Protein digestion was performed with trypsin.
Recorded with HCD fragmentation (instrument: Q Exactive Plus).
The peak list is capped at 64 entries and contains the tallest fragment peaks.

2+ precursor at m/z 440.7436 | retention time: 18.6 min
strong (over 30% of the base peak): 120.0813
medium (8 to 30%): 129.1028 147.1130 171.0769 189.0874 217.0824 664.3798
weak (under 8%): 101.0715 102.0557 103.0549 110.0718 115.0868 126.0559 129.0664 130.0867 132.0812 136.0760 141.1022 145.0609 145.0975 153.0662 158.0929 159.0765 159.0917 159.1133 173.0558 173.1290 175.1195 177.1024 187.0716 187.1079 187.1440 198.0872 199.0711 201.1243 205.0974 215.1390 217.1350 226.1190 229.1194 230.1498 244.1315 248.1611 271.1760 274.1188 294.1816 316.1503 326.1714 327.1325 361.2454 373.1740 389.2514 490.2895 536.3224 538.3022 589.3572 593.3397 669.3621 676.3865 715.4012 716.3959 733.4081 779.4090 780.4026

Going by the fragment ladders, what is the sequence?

Precursor: m/z 440.7436; charge: 2+; neutral mass: 879.473 Da.

The y-ion series, read from the C-terminus, with a start of 19.018 (water plus a proton):
y1 147.1130: +128.0952 = K
y2 248.1611: +101.0481 = T
y3 361.2454: +113.0843 = L/I
y4 490.2895: +129.0441 = E
y5 589.3572: +99.0677 = V
y6 676.3865: +87.0293 = S
y7 733.4081: +57.0216 = G
The gap from the last y ion to the whole peptide (MH+) is 147.07, which corresponds to F

Matched peptide: FGSVELTK. Calculated mass: 879.470 Da. These steps cannot tell L from I.

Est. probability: 99%
Peak annotations: 147.1130 y1, 248.1611 y2, 361.2454 y3, 490.2895 y4, 589.3572 y5, 676.3865 y6, 733.4081 y7, 205.0974 b2, 129.1028 y1-H2O, 130.0867 y1-NH3, 230.1498 y2-H2O, 715.4012 y7-H2O, 274.1188 b3-H2O, 177.1024 a2, 145.0609 internal GS, 159.1133 internal SV-CO, 187.1079 internal SV, 187.1440 internal LT-CO, 201.1243 internal VE-CO, 215.1390 internal LT, 226.1190 internal GSV-H2O, 229.1194 internal VE, 244.1315 internal GSV, 316.1503 internal SVE, 373.1740 internal GSVE, 102.0557 imm E, 120.0813 imm F, 716.3959 y7-H2O iso1